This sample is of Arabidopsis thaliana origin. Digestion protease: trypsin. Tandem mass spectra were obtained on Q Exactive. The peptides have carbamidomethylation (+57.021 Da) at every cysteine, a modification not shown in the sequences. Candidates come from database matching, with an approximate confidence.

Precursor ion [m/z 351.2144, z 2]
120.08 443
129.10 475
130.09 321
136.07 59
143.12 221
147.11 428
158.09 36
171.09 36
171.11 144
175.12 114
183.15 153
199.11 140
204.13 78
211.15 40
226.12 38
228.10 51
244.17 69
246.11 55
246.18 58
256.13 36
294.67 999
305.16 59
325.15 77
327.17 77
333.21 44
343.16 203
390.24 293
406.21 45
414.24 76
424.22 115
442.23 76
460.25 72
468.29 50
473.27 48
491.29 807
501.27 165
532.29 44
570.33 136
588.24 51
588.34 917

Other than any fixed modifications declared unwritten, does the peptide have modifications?
No modifications to list.

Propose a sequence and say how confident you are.
LPTGSVK
Confidence: 0.99

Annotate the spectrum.
147.11 y1 +K
246.18 y2 +V
333.21 y3 +S
390.24 y4 +G
491.29 y5 +T
588.34 y6 +P
294.67 y6^2
211.15 b2 +LP
129.10 y1-H2O
130.09 y1-NH3
473.27 y5-H2O
570.33 y6-H2O
183.15 a2
171.11 PT-CO internal
199.11 PT internal
228.10 TGS-H2O internal
246.11 TGS internal
256.13 PTG internal
343.16 PTGS internal
442.23 PTGSV internal

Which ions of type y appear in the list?
y1, y2, y3, y4, y5 and y6.

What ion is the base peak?
The signal at m/z 294.67 corresponds to y6^2, namely the last 6 residues (PTGSVK), charge 2+.

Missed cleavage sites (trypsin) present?
None were missed.